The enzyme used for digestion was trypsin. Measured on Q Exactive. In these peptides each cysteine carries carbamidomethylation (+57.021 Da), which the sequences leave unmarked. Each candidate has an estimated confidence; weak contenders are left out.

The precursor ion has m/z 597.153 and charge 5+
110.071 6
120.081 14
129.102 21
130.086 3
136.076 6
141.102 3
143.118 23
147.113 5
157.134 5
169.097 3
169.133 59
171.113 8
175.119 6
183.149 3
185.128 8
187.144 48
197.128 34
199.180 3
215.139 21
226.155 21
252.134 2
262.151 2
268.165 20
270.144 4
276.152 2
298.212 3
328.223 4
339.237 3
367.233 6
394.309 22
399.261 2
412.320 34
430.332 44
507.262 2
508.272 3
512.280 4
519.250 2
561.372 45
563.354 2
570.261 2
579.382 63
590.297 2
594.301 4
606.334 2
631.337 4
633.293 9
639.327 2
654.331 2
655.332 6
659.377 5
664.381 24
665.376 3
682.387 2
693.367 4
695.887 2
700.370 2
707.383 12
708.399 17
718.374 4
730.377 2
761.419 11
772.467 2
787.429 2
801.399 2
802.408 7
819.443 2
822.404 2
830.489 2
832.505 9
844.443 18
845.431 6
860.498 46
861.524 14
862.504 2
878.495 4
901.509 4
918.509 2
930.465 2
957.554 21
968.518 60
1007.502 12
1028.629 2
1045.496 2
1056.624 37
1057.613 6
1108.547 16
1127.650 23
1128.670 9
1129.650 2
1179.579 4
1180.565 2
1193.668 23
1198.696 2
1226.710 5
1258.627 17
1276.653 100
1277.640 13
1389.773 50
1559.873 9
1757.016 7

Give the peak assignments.
- 147.113: y1
- 276.152: y2
- 512.280: y4
- 708.399: y6
- 968.518: y8
- 1193.668: y10
- 1389.773: y12
- 1559.873: y14
- 878.495: y16++
- 171.113: b2
- 268.165: b3
- 367.233: b4
- 563.354: b6
- 1127.650: b11
- 1226.710: b12
- 129.102: y1-H2O
- 130.086: y1-NH3
- 1128.670: b22-H2O++
- 143.118: a2
- 339.237: a4
- 508.272: internal PVPVD
- 594.301: internal PYPVH
- 682.387: internal PVPKPY
- 693.367: internal PYPVHV
- 110.071: immonium H
- 136.076: immonium Y

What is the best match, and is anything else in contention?
AVPVPVDRPVPVPVAVPVPKPYPVHVEK, firm
Likely co-fragmented peptide: TLLALPATYHTFNGLR, 3+, precursor 596.67. Ions: y1 175.119, b2 215.139, b3 328.223, b4 399.261, y5 606.334, y6 707.383, y7 844.443, y8 1007.502, y9 1108.547, y10 1179.579